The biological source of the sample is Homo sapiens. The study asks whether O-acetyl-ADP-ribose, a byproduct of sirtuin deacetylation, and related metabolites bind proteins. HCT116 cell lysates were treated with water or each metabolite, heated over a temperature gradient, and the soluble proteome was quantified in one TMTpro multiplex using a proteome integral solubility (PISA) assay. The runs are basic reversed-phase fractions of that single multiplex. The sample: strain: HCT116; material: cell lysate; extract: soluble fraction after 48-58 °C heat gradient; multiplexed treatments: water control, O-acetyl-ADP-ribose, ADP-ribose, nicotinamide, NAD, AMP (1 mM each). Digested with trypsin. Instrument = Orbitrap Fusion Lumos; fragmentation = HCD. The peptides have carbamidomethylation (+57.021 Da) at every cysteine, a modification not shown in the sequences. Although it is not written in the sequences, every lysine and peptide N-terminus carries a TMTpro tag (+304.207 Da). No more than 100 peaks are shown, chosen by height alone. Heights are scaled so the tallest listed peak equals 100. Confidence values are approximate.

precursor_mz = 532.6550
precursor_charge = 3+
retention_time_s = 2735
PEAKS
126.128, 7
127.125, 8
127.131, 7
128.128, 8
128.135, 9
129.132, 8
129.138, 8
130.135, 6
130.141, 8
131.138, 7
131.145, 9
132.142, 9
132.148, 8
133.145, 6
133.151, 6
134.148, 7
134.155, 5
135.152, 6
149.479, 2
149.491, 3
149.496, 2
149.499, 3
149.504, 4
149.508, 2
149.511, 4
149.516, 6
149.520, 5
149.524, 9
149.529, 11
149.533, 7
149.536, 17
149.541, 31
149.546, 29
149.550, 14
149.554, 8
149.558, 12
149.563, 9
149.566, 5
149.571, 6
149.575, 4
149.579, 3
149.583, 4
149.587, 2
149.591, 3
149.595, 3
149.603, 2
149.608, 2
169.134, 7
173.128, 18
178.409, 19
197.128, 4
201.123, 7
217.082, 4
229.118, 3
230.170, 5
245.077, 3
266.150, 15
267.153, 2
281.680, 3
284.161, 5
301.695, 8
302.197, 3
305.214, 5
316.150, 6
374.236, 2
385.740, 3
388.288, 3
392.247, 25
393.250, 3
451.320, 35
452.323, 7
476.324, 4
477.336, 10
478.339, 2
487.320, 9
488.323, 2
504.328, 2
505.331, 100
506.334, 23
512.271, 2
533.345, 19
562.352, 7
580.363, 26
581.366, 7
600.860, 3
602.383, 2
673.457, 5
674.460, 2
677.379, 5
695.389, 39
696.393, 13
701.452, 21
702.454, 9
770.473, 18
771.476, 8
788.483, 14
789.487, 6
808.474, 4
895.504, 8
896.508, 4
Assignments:
451.320 → y1
580.363 → y2
695.389 → y3
808.474 → y4
895.504 → y5
392.247 → b1
505.331 → b2
602.383 → b3
701.452 → b4
788.483 → b5
562.352 → y2-H2O
281.680 → y2-H2O 2+
677.379 → y3-H2O
487.320 → b2-H2O
770.473 → b5-H2O
477.336 → a2
673.457 → a4
169.134 → int(PV-CO)
173.128 → int(SL-CO)
197.128 → int(PV)
201.123 → int(SL)
217.082 → int(DE-CO)
229.118 → int(LD)
245.077 → int(DE)
266.150 → int(PVS-H2O)
284.161 → int(PVS)
316.150 → int(SLD)
512.271 → int(PVSLD)
305.214 → tag ion
126.128 → reporter
127.125 → reporter
127.131 → reporter
128.128 → reporter
128.135 → reporter
129.132 → reporter
129.138 → reporter
130.135 → reporter
130.141 → reporter
131.138 → reporter
131.145 → reporter
132.142 → reporter
132.148 → reporter
133.145 → reporter
133.151 → reporter
134.148 → reporter
134.155 → reporter
135.152 → reporter
267.153 → int(PVS-H2O) isotope
393.250 → b1 isotope
452.323 → y1 isotope
478.339 → a2 isotope
488.323 → b2-H2O isotope
506.334 → b2 isotope
581.366 → y2 isotope
674.460 → a4 isotope
696.393 → y3 isotope
702.454 → b4 isotope
771.476 → b5-H2O isotope
789.487 → b5 isotope
896.508 → y5 isotope
First choice: SIPVSLDEK (high, 99%)
Theoretical neutral mass: 1594.9427 Da | Mass error: +0.3 ppm | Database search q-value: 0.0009 | Source protein: DmX-like protein 1 (DMXL1, Q9Y485) | Protein's organism: Homo sapiens | Observed mass: 1594.943 Da | Residues whose order the peaks leave open: none